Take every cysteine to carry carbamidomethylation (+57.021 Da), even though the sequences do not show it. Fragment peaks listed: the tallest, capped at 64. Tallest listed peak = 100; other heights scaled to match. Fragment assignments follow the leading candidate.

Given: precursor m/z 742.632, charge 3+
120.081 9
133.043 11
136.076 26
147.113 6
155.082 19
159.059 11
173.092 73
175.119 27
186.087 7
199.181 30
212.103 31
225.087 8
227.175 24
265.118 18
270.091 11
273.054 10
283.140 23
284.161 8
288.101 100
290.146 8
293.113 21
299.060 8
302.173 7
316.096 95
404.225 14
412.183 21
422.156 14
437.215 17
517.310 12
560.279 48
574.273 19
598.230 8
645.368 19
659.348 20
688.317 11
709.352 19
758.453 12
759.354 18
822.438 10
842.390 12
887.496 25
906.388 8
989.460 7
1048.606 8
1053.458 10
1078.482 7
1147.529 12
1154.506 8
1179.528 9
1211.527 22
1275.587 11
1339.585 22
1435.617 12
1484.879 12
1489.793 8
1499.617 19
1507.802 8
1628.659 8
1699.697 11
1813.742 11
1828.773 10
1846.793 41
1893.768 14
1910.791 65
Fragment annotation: 120.08 = Imm-F | 133.04 = Imm-C(cam) | 175.12 = y1 | 186.09 = int(NA) | 212.10 = int(PN) | 283.14 = int(PNA) | 288.10 = a2 | 290.15 = y2 | 316.10 = b2 | 412.18 = int(PNAE) | 437.22 = y3 | 574.27 = y4 | 598.23 = b5 | 688.32 = y5 | 759.35 = y6 | 842.39 = y7-CH4SO | 906.39 = y7 | 989.46 = y8-CH4SO | 1053.46 = y8 | 1147.53 = y10-CH4SO | 1154.51 = y9 | 1211.53 = y10 | 1275.59 = y12-CH4SO | 1339.59 = y12 | 1435.62 = y13-CH4SO | 1499.62 = y13 | 1628.66 = y14 | 1699.70 = y15 | 1813.74 = y16 | 1846.79 = y17-CH4SO | 1893.77 = y17-NH3 | 1910.79 = y17
Likeliest peptide: (+26)-ECPNAECGAGTFM(ox)ANHFDR [fairly high, 90%]
Mods: an acetaldehyde adduct on the N-terminus and oxidation on M13; Intensity explained: 57%; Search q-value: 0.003; Measured neutral mass: 2224.874 Da

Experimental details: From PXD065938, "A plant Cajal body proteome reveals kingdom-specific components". The sample was sourced from Nicotiana benthamiana. Recorded for this sample: material: leaf; extract: streptavidin-enriched biotinylated proteins; treatment: biotin labelling; method: Q Exactive HF, top7; pooled peak list. Proteins were cut into peptides with trypsin. The peak lists were processed by MaxQuant, which moves fragments of known charge to their 1+ m/z.